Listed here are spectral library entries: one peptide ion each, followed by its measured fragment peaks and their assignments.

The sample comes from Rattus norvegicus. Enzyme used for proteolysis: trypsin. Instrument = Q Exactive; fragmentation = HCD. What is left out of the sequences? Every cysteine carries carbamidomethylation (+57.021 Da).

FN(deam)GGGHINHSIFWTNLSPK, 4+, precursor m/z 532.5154
Masse 147.113 Int. 30.9 = y1
Masse 157.134 Int. 18.0
Masse 159.077 Int. 9.4
Masse 159.092 Int. 98.9 = imm(W)
Masse 170.060 Int. 9.6
Masse 173.128 Int. 16.0 = internal-SI-CO
Masse 175.087 Int. 12.6
Masse 175.119 Int. 15.2
Masse 183.112 Int. 6.2 = internal-SI-H2O
Masse 183.149 Int. 8.0
Masse 185.092 Int. 8.5 = internal-SP
Masse 187.087 Int. 18.1
Masse 201.123 Int. 17.8 = internal-SI
Masse 211.144 Int. 5.7
Masse 216.096 Int. 9.8 = internal-TN
Masse 216.116 Int. 5.6
Masse 226.155 Int. 19.0 = y2-H2O
Masse 228.135 Int. 10.7 = internal-IN
Masse 242.128 Int. 5.3
Masse 244.109 Int. 6.2
Masse 244.165 Int. 100.0 = y2
Masse 263.102 Int. 9.0 = b2
Masse 288.205 Int. 7.0
Masse 300.795 Int. 15.2
Masse 306.160 Int. 7.6 = internal-FW-CO
Masse 313.186 Int. 9.0 = y3-H2O
Masse 331.199 Int. 40.2 = y3
Masse 334.154 Int. 10.0 = internal-FW
Masse 350.217 Int. 5.6
Masse 380.680 Int. 5.8
Masse 394.673 Int. 5.8
Masse 411.243 Int. 9.5
Masse 424.159 Int. 6.4
Masse 429.184 Int. 19.3
Masse 438.190 Int. 13.6
Masse 444.282 Int. 8.1 = y4
Masse 468.206 Int. 6.6 = b9(2+)
Masse 480.730 Int. 6.5
Masse 488.717 Int. 7.3
Masse 501.275 Int. 4.8
Masse 502.719 Int. 16.5 = b10-H2O(2+)
Masse 511.725 Int. 14.6 = b10(2+)
Masse 537.239 Int. 7.1
Masse 554.275 Int. 5.4
Masse 558.324 Int. 29.9 = y5
Masse 568.266 Int. 16.3 = b11(2+)
Masse 569.283 Int. 5.5
Masse 611.341 Int. 5.7
Masse 642.310 Int. 6.9
Masse 651.281 Int. 9.2
Masse 659.373 Int. 59.3 = y6
Masse 684.321 Int. 6.4
Masse 760.341 Int. 5.2
Masse 788.340 Int. 8.7
Masse 821.476 Int. 20.4
Masse 827.433 Int. 6.7 = y7-H2O
Masse 845.452 Int. 48.4 = y7
Masse 875.373 Int. 6.6
Masse 974.501 Int. 6.1 = y8-H2O
Masse 988.444 Int. 8.3
Masse 992.520 Int. 36.8 = y8
Masse 1135.521 Int. 13.3 = b11
Masse 1184.806 Int. 5.7
Masse 1964.627 Int. 5.9
Certainty: 0.95